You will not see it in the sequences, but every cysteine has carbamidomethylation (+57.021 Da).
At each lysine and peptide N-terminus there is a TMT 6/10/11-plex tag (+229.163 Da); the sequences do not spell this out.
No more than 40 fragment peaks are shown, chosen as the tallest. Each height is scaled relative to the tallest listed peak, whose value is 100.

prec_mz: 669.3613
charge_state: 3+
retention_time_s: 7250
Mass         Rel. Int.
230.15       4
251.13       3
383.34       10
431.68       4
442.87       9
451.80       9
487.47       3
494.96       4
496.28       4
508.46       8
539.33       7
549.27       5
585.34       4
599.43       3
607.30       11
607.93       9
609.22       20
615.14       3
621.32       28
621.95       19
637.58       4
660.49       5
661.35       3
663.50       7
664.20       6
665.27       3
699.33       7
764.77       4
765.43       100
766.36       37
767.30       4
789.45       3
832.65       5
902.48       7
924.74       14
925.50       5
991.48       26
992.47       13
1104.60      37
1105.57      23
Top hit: LGGQNYELHPEKY (very high)
Modifications: only the fixed ones | Calculated mass: 2005.0675 Da | Mass error: -2.7 ppm | Matched intensity: 74% | Bonds covered: 9 of 12 | Protein match: Cathepsin D (Ctsd, P24268) | Species: Rattus norvegicus
Peak labels: 383.34 -> y4(2+), 431.68 -> b6(2+), 451.80 -> y5(2+), 496.28 -> b7(2+), 508.46 -> y6(2+), 539.33 -> y2, 585.34 -> b4, 609.22 -> b12(3+), 621.32 -> b9(2+), 663.50 -> prec-H2O(3+), 699.33 -> b5, 765.43 -> y4, 766.36 -> y4 M+1, 832.65 -> y12(2+), 902.48 -> y5, 991.48 -> b7, 992.47 -> b7 M+1, 1104.60 -> b8, 1105.57 -> b8 M+1

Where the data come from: The sample derives from Rattus norvegicus. Sample conditions: strain: Han Wistar (RjHan:WI); time: 12 weeks on diet; diet: CDAA and CSAA animals mixed in one TMT plex. Protease used: trypsin. Spectra were acquired by CID fragmentation; the instrument was Orbitrap Fusion Lumos. Fragments were measured at unit resolution, so match them within 0.5 m/z.